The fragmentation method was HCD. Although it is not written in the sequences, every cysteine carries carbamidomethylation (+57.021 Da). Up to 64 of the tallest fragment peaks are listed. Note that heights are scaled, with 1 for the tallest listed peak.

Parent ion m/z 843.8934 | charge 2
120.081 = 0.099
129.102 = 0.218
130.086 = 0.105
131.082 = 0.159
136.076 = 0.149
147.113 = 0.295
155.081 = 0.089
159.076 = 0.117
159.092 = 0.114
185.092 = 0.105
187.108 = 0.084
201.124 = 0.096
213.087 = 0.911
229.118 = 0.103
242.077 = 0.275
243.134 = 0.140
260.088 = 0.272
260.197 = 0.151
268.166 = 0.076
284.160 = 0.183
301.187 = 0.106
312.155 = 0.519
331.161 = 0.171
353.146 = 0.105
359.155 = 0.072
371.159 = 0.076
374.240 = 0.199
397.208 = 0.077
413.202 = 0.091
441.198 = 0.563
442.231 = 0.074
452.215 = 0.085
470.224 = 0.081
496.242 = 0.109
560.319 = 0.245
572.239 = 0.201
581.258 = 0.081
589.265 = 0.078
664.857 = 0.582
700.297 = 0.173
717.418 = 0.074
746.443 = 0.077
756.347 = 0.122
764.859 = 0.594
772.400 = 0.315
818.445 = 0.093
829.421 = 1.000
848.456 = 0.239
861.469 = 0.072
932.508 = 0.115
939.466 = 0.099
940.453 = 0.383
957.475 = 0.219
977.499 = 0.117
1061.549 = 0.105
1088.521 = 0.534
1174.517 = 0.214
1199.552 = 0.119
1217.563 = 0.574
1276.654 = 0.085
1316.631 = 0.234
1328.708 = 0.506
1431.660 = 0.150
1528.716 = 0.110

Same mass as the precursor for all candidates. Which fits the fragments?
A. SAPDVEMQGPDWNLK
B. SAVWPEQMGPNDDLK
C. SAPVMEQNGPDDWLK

It's A: SAPDVEMQGPDWNLK. Matched b and y ions by option: 16 for A, 5 for B and 6 for C.

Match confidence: 0.99
Peak annotations: y1 = 147.113 | y2 = 260.197 | y3 = 374.240 | y4 = 560.319 | y6 = 772.400 | y7 = 829.421 | y8 = 957.475 | y9 = 1088.521 | y10 = 1217.563 | y11 = 1316.631 | y12 = 1431.660 | y13 = 1528.716 | y13(2+) = 764.859 | b2 = 159.076 | b4 = 371.159 | b5 = 470.224 | y1-18 = 129.102 | y1-17 = 130.086 | y8-18 = 939.466 | y8-17 = 940.453 | y10-18 = 1199.552 | y13-17(2+) = 756.347 | b4-18 = 353.146 | b5-18 = 452.215 | b6-18 = 581.258 | a2 = 131.082 | a5 = 442.231 | int GP = 155.081 | int PD-28 = 185.092 | int VE-28 = 201.124 | int PD = 213.087 | int VE = 229.118 | int PDV = 312.155 | int PDVE = 441.198 | int PDVEM = 572.239 | int PDVEMQ = 700.297 | immonium W = 159.092